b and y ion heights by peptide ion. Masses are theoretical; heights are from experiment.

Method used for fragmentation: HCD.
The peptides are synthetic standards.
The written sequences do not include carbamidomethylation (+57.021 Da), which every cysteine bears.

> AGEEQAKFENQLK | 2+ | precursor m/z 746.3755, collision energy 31
[129.066:18] = b2
[147.113:57] = y1
[258.108:57] = b3
[260.197:44] = y2
[387.151:44] = b4
[388.255:10] = y3
[502.298:38] = y4
[515.210:32] = b5
[552.751:15] = b10++
[553.304:18] = y9++
[586.247:34] = b6
[616.781:29] = b11++
[617.825:42] = y10++
[631.341:36] = y5
[673.323:18] = b12++
[682.346:25] = y11++
[710.857:38] = y12++
[714.342:18] = b7
[778.409:100] = y6
[861.410:18] = b8
[906.504:79] = y7
[977.541:76] = y8
[990.453:27] = b9
[1104.496:20] = b10
[1105.600:21] = y9
[1232.554:28] = b11
[1234.643:12] = y10
[1345.638:16] = b12

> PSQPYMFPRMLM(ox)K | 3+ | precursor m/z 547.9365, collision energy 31
[147.113:12] = y1
[185.092:16] = b2
[294.148:5] = y2
[313.151:12] = b3
[396.217:4] = y6++
[407.232:1] = y3
[410.203:6] = b4
[469.751:5] = y7++
[535.271:6] = y8++
[538.273:3] = y4
[552.768:1] = b9++
[573.267:4] = b5
[616.803:10] = y9++
[618.289:2] = b10++
[665.329:100] = y10++
[674.831:2] = b11++
[694.374:3] = y5
[704.307:2] = b6
[729.359:4] = y11++
[748.348:1] = b12++
[772.875:16] = y12++
[791.427:20] = y6
[938.495:12] = y7
[1069.536:11] = y8
[1232.599:5] = y9
[1329.652:10] = y10

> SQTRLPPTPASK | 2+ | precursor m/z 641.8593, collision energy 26
[147.113:22] = y1
[216.098:5] = b2
[234.145:39] = y2
[402.235:86] = y4
[473.247:23] = b4
[525.291:14] = b10++
[568.807:6] = b11++
[586.331:42] = b5
[600.335:6] = y6
[697.388:44] = y7
[810.472:4] = y8
[881.484:100] = b8
[1049.574:31] = b10
[1067.621:6] = y10
[1136.606:27] = b11

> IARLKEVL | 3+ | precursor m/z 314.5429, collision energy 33
[132.102:100] = y1
[231.170:20] = y2
[341.230:60] = b3
[356.229:29] = b6++
[405.763:5] = b7++
[414.769:27] = y7++
[582.409:36] = b5
[711.451:28] = b6

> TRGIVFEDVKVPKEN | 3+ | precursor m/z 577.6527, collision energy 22
[133.061:13] = y1
[262.103:7] = y2
[337.703:2] = b6++
[357.711:15] = y6++
[402.224:3] = b7++
[407.245:100] = y7++
[428.262:3] = b4
[459.738:11] = b8++
[464.759:15] = y8++
[487.251:23] = y4
[509.272:4] = b9++
[527.330:6] = b5
[573.319:8] = b10++
[586.320:24] = y5
[622.854:36] = b11++
[671.380:3] = b12++
[674.398:6] = b6
[714.414:14] = y6
[735.427:20] = b13++
[803.441:8] = b7
[918.468:48] = b8
[1017.536:16] = b9

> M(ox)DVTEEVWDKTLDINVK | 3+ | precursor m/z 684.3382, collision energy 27
[147.113:10] = y1
[246.181:4] = y2
[263.070:34] = b2
[360.224:5] = y3
[362.138:40] = b3
[463.186:4] = b4
[465.785:3] = y8++
[473.308:16] = y4
[523.298:6] = y9++
[588.335:7] = y5
[616.338:15] = y10++
[665.872:13] = y11++
[701.419:7] = y6
[721.271:4] = b6
[730.393:14] = y12++
[789.853:1] = b13++
[794.914:24] = y13++
[802.467:15] = y7
[820.339:3] = b7
[845.438:100] = y14++
[894.973:38] = y15++
[930.562:6] = y8
[952.486:17] = y16++
[1045.589:6] = y9
[1121.446:2] = b9
[1231.668:6] = y10